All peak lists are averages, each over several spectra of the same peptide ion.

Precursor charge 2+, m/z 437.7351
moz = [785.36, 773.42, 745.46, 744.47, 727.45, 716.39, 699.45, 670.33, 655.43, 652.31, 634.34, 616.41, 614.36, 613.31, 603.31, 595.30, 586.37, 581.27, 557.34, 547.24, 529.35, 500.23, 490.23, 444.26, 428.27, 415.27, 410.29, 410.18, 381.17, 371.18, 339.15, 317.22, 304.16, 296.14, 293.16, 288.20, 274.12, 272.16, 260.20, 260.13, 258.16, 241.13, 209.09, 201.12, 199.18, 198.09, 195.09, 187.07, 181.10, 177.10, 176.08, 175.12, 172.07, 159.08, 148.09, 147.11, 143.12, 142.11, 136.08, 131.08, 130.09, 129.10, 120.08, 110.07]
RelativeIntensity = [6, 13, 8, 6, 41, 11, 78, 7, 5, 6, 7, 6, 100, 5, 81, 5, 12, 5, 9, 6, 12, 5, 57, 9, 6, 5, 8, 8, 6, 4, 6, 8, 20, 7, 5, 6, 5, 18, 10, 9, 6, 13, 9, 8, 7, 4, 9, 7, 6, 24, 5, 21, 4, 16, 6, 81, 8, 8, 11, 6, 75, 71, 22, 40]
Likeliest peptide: TGILGEER (confidence 99%)
Chemical formula: C36H63N11O14 | Theoretical neutral mass: 873.4556 Da | Share of listed intensity explained: 22% | Bond coverage: 6 of 7
Fragment assignments: 603.31: y(5); 490.23: y(4); 175.12: y(1); 304.16: y(2); 272.16: b(3); 159.08: b(2); 773.42: y(7); 716.39: y(6); 131.08: a(2)

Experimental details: Source species: Escherichia coli. The fragmentation method was HCD.